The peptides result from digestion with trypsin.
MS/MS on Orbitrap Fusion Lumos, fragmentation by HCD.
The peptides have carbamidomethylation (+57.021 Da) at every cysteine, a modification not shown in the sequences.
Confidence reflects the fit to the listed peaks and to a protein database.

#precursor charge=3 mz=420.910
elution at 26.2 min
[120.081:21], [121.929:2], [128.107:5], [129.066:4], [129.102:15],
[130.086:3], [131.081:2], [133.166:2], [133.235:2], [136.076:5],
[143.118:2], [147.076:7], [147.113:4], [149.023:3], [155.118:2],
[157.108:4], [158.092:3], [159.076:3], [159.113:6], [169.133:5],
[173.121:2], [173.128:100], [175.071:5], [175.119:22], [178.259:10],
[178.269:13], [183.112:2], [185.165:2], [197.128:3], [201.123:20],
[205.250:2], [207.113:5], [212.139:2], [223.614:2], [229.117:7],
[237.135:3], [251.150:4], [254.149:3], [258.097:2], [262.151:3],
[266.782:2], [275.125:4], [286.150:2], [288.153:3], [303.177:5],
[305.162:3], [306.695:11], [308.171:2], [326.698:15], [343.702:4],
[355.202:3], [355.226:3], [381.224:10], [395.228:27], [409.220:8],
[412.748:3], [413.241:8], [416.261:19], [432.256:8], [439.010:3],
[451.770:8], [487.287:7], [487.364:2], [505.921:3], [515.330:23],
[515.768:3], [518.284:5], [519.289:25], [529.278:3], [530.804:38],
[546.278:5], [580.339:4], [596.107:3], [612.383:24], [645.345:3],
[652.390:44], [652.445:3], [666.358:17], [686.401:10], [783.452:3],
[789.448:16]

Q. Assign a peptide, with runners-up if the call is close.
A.
* TVSALHHVLQR	0.99

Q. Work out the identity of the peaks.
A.
ion	m/z
internal SA-CO	131.081
y1-H2O	157.108
y1-NH3	158.092
internal SA	159.076
a2	173.128
y1	175.119
b2-H2O	183.112
b2	201.123
internal HV	237.135
internal LH	251.150
internal HH	275.125
y2-NH3	286.150
b3	288.153
y2	303.177
y5^2	326.698
y6^2	395.228
internal SALH	409.220
y3	416.261
y7^2	451.770
y8^2	487.287
y4	515.330
y9^2	530.804
y10^2	580.339
y5	652.390
y6	789.448

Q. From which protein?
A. Pyridoxal kinase (RRP1B, A0A8I5NL40, Papio anubis), residues 871 to 881.

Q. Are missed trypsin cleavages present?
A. Zero.

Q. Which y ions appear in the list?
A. y1, y2, y3, y4, y5, y6, y7, y8, y9 and y10.